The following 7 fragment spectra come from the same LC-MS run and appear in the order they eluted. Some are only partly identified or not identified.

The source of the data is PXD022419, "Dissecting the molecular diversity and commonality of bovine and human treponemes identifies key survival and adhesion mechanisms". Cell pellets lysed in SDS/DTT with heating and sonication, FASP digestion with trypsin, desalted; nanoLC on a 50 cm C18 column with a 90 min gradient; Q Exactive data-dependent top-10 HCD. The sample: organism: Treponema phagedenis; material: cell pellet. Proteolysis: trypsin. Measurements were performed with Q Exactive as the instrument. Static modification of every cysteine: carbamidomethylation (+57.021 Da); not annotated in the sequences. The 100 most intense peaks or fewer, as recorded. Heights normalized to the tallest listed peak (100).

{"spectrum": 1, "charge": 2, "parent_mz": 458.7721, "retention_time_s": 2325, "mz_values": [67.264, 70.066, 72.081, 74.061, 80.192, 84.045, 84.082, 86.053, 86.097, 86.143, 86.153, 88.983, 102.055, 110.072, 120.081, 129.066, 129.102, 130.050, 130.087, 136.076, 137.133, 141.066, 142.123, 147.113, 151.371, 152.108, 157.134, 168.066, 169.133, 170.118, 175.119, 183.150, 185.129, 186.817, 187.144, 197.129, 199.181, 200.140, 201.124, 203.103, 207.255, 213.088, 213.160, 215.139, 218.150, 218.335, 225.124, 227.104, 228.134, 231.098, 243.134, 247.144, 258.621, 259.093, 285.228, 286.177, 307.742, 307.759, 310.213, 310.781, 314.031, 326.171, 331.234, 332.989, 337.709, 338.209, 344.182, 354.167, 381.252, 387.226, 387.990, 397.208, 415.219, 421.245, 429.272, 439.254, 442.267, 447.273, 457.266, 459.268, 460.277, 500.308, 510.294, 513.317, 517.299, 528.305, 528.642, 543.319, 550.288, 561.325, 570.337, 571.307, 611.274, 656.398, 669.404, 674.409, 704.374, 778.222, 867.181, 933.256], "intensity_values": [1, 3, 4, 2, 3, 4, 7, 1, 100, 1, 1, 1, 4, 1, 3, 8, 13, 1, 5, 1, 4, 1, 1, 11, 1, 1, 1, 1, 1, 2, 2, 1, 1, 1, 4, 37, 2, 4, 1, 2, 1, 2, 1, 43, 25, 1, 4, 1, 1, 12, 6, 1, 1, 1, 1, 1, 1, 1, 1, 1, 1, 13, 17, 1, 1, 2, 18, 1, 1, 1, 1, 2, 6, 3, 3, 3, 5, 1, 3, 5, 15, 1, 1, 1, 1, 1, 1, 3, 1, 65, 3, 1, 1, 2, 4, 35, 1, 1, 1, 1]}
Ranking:
#1 EIITEIAK (0.85)
#2 none of these (0.15)
Calculated mass: 915.5277 Da | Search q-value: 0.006
Fragment ions: 74.061 imm T; 84.045 imm E-H2O; 84.082 imm K-NH3; 86.097 imm L/I; 102.055 a1; 129.102 y1-H2O; 130.087 y1-NH3; 147.113 y1; 157.134 internal IA-CO; 185.129 internal IA; 200.140 y2-H2O; 201.124 y2-NH3; 203.103 internal TE-CO; 213.088 internal TE-H2O; 215.139 a2; 218.150 y2; 225.124 b2-H2O; 231.098 internal TE; 243.134 b2; 326.171 internal ITE-H2O; 331.234 y3; 337.709 y6++; 338.209 b3-H2O; 344.182 internal ITE; 415.219 internal TEIA; 439.254 b4-H2O; 442.267 y4-H2O; 457.266 internal IITE; 543.319 y5-H2O; 561.325 y5; 656.398 y6-H2O; 674.409 y6

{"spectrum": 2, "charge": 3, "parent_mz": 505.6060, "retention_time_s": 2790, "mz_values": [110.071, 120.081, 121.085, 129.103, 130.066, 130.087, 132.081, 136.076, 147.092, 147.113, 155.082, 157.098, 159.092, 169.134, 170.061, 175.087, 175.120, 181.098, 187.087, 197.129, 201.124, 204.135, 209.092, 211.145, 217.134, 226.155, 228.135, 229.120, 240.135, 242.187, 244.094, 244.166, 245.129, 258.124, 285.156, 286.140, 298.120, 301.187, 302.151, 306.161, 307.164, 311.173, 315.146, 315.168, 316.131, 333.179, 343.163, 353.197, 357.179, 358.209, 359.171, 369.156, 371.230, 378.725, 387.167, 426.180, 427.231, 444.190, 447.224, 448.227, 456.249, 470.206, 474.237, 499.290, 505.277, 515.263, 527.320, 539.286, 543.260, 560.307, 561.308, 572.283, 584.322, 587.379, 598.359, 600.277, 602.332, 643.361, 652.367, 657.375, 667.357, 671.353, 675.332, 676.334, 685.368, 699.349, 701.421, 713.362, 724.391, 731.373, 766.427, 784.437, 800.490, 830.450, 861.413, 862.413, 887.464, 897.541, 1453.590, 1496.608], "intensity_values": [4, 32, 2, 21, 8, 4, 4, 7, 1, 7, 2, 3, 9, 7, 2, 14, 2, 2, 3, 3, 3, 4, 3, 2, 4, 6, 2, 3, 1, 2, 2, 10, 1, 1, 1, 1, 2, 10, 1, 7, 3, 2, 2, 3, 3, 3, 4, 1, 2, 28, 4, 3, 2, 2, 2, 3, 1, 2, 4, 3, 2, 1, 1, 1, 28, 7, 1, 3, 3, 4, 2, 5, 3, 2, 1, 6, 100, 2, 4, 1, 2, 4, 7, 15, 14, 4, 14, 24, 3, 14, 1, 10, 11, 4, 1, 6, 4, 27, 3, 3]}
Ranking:
#1 LSRAAADLRNGNEK (0.65)
#2 none of these (0.35)
Fragment ions: 129.103 y1-H2O; 130.066 y2-NH3++; 130.087 y1-NH3; 147.113 y1; 187.087 y3-NH3++; 201.124 b2; 447.224 y4; 543.260 y5-H2O; 667.357 b7-H2O; 676.334 b13-NH3++; 685.368 b7; 699.349 y6-H2O; 830.450 y7

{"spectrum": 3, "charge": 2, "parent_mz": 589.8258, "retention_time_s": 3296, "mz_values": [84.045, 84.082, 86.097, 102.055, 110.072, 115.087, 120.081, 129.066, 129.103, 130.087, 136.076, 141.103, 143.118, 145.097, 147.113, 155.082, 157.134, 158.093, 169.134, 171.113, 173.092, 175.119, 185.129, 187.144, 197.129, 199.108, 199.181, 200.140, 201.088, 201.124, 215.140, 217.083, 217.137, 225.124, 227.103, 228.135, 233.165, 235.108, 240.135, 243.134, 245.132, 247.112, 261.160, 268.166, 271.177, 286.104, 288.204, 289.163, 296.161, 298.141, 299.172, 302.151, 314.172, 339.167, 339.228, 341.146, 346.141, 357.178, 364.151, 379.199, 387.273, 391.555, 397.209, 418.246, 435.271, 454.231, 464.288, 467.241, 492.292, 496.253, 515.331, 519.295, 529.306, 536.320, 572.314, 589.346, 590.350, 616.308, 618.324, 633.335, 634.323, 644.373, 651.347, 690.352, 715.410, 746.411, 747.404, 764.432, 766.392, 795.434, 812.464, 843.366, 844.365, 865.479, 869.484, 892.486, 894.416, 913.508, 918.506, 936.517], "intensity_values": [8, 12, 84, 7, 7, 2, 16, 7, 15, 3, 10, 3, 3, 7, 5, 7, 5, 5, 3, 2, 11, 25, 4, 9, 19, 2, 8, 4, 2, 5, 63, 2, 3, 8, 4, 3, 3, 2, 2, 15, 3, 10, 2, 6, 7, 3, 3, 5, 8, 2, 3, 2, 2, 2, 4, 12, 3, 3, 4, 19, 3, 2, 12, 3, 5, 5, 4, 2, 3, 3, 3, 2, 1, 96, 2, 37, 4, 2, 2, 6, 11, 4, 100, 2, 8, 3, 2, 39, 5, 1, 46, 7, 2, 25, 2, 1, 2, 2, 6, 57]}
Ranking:
#1 DVSLILYNNK (0.35)
#2 none of these (0.65)
Fragment ions: 84.082 imm K-NH3; 86.097 imm L/I; 129.103 y1-H2O; 130.087 y1-NH3; 136.076 imm Y; 147.113 y1; 261.160 y2; 397.209 b4-H2O; 634.323 y5-NH3; 651.347 y5; 747.404 y6-NH3; 764.432 y6
Further peaks fit a co-eluting peptide: ESSVPENLTPAELNLR (3+, m/z 590.31): 175.119 y1; 217.083 b2; 288.204 y2; 515.331 y4; 644.373 y5; 715.410 y6; 812.464 y7; 913.508 y8

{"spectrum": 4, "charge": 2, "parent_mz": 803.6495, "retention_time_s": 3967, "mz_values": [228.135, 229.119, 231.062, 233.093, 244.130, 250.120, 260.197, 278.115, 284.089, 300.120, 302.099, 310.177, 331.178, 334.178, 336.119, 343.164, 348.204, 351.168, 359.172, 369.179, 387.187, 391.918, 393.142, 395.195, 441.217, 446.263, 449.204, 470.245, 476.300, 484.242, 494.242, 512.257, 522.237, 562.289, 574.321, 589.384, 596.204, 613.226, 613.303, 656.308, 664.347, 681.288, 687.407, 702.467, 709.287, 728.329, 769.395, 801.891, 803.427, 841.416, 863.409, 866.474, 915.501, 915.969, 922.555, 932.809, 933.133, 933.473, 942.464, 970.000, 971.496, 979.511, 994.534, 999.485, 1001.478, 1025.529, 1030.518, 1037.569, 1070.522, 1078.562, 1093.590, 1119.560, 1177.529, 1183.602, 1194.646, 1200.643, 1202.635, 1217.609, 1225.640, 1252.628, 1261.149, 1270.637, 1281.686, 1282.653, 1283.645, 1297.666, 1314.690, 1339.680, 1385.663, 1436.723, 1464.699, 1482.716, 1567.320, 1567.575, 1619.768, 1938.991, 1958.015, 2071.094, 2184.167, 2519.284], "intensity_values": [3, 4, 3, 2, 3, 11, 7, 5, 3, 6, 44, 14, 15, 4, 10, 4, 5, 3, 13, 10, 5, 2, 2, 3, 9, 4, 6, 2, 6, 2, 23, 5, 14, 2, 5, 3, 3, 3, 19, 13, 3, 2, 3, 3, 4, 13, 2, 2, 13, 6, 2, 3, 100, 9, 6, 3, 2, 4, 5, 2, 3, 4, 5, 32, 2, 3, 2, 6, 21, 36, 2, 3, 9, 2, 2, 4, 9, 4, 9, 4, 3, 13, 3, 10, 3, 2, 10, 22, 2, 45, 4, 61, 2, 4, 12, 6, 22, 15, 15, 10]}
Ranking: no peptide assigned
Part of the spectrum fits: GLPGGFYPMIQADIK (2+, m/z 803.92): 260.197 y2; 446.263 y4; 574.321 y5; 687.407 y6; 915.501 y8; 1078.562 y9; 1282.653 y11; 1339.680 y12; 1436.723 y13

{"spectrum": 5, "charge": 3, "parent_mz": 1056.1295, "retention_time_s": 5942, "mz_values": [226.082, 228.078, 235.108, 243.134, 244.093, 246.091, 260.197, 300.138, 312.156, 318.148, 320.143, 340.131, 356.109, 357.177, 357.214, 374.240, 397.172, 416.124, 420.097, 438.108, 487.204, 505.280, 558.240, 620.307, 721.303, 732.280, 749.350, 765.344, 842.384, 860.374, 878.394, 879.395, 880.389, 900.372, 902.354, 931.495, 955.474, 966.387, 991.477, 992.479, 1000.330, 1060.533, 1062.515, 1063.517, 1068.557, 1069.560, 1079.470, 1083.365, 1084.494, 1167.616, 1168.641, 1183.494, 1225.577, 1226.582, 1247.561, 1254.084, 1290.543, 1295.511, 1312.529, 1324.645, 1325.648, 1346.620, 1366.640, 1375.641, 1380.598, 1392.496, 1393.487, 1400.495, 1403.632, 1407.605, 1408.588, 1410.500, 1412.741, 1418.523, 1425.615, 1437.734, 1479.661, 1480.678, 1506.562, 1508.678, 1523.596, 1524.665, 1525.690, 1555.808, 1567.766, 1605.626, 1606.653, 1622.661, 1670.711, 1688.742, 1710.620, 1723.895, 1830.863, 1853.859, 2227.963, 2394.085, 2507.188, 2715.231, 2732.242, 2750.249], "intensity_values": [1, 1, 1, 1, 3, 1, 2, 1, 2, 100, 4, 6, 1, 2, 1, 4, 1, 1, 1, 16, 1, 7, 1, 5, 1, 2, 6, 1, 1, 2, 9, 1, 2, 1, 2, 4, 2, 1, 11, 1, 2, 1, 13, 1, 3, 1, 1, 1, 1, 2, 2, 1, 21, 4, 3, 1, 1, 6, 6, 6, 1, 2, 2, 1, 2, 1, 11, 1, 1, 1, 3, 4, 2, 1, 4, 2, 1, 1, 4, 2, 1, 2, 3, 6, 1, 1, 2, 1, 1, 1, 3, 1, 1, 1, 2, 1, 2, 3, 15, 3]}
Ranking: unidentified

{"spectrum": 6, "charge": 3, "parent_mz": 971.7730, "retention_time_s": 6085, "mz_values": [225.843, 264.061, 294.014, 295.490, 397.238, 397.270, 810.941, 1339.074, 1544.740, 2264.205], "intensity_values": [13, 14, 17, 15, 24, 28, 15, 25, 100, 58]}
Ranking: none found

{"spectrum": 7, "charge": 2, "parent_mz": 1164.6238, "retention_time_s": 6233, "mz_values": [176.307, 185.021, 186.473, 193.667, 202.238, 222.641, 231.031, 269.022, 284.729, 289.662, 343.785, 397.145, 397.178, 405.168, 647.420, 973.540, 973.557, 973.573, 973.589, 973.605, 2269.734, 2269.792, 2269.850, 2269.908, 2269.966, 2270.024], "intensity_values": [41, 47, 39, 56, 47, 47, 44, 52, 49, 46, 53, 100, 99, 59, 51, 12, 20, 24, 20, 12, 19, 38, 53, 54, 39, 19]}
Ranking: none found